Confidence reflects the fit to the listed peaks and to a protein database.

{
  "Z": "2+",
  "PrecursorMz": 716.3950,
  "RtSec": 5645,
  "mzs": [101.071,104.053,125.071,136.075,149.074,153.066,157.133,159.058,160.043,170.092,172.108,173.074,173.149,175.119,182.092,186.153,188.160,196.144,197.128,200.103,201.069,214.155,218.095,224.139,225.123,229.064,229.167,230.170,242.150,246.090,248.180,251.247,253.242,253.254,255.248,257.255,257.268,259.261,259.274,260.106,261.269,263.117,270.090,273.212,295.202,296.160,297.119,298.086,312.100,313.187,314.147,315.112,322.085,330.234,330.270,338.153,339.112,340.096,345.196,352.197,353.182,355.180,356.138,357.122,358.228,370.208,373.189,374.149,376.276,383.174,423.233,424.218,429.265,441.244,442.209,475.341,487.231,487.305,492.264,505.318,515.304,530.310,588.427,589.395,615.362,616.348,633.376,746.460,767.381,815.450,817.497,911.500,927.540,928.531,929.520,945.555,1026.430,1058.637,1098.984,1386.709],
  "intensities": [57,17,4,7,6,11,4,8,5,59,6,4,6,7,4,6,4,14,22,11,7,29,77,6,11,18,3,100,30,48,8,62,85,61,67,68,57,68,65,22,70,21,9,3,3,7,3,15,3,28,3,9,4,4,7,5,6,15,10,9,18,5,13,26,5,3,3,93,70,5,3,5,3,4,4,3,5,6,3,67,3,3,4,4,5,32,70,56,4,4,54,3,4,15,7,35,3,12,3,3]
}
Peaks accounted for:
101.071	Q immonium
104.053	M immonium
218.095	a2
229.064	b2-NH3
230.170	intact tag
246.090	b2
313.187	int(IQA)
356.138	b3-H2O
357.122	b3-NH3
370.208	int(QIQ)
373.189	int(MQI)
374.149	b3
376.276	y1
441.244	int(QIQA)
487.231	b4
487.305	y2-H2O
505.318	y2
615.362	y3-H2O
616.348	y3-NH3
633.376	y3
746.460	y4
817.497	y5
927.540	y6-H2O
928.531	y6-NH3
945.555	y6
1058.637	y7
Sequence: NMQIQALQEK(tmt) (0.99)
Modifications: a TMT 6/10/11-plex tag on K10; Molecular formula: C58[13C]4H107N16[15N]O19S; Explained intensity: 45%; Cleavages seen: 8 of 9; Protein: Stathmin (MGAL_10B030911, A0A8B6CY79); Position in protein: 107-116; Precursor neutral mass: 1430.775 Da; Order not fixed by the main ion series: N1-M2

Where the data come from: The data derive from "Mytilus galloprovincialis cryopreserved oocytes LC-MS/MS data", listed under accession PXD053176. The sample was taken from Mytilus galloprovincialis. Recorded for this sample: material: oocytes; multiplexed conditions: seawater control, DMSO 1.5 M, ethylene glycol 1.5 M, each cryoprotectant with flash freezing or monitored slow freezing; fraction: 3. Protein cleavage by trypsin. Measurements were performed with LTQ Orbitrap Elite as the instrument.